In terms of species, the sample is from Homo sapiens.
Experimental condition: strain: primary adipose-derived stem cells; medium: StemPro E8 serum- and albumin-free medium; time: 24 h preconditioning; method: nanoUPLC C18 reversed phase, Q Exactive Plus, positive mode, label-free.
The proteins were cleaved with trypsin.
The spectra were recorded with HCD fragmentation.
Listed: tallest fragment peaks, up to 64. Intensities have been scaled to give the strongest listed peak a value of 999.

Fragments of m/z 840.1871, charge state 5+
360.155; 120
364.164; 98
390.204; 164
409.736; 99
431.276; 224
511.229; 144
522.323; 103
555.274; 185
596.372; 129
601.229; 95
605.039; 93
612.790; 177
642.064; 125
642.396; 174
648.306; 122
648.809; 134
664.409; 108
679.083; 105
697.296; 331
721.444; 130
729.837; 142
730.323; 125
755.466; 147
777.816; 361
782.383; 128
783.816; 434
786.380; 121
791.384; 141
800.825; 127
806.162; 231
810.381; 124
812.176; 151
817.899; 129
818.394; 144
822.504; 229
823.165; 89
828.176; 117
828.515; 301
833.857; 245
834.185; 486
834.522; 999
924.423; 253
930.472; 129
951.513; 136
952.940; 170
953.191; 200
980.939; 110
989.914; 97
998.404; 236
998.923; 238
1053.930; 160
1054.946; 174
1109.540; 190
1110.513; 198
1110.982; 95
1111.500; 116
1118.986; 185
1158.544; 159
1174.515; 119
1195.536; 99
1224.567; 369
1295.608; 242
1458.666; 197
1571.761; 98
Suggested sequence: FLEPFDIDDHQQVHC[+57.0215]PYDQLQIYAN[+0.9840]GKNIGEFC[+57.0215]GK [high, 90%]
Chemical formula: C187H270N48O59S2
Error: -1.3 ppm
Intensity explained: 29%
Protein match: Complement C1r subcomponent (C1R, P00736)
Organism: Homo sapiens
Residues whose order the peaks leave open: F1-E3, P4-C15, P16-Q21, G26-K27, G30-E31, C33-K35
Interpreted peaks:
| m/z | ion |
|---|---|
| 1224.567 | y11 |
| 697.296 | y6 |
| 924.423 | y8 |
| 1295.608 | y12 |
| 1458.666 | y13 |
| 1109.540 | y10 |
| 555.274 | y10++ |
| 612.790 | y11++ |
| 390.204 | b3 |
| 1158.544 | y20++ |
| 511.229 | y4 |
| 729.837 | y13++ |
| 648.809 | y12++ M+1 |
| 810.381 | y7 |
| 648.306 | y12++ |
| 786.380 | y14++ |
| 360.155 | PFD internal |
| 980.939 | b16-H2O++ |
| 364.164 | y3 |
| 1571.761 | y14 |